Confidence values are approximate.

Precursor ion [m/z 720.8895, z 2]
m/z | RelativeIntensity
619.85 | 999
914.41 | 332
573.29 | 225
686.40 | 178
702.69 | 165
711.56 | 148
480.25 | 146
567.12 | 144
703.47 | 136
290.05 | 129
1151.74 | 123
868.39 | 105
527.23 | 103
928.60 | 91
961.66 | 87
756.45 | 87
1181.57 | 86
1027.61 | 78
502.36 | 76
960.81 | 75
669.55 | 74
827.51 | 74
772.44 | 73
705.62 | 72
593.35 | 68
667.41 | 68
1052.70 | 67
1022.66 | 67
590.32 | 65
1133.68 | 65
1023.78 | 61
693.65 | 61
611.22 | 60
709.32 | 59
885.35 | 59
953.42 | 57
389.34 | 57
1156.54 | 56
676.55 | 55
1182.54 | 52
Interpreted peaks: 290.05 is y2 | 389.34 is y3 | 502.36 is y4 | 573.29 is y5 | 686.40 is y6 | 914.41 is y8 | 1027.61 is y9 | 619.85 is y11^2 | 527.23 is b5 | 868.39 is b8 | 1052.70 is b10 | 1151.74 is b11 | 1133.68 is b11-H2O
Putative peptide: DSPNLN(+0.98)LIALVDR (98%)
Modifications: deamidation on N6 | Elemental formula: C62H105N17O22 | Monoisotopic mass: 1439.7620 Da | Precursor error: +1.7 ppm | Intensity explained: 53% | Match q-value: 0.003

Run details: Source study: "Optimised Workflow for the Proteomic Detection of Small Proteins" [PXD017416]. Experimental condition: organism: Bacillus subtilis; strain: 168 trp+; material: cells; extract: Arg-C digest; method: LTQ Orbitrap Elite, CID. MS/MS fragmentation: CID. Fragment masses are of low resolution, good to about 0.5 m/z.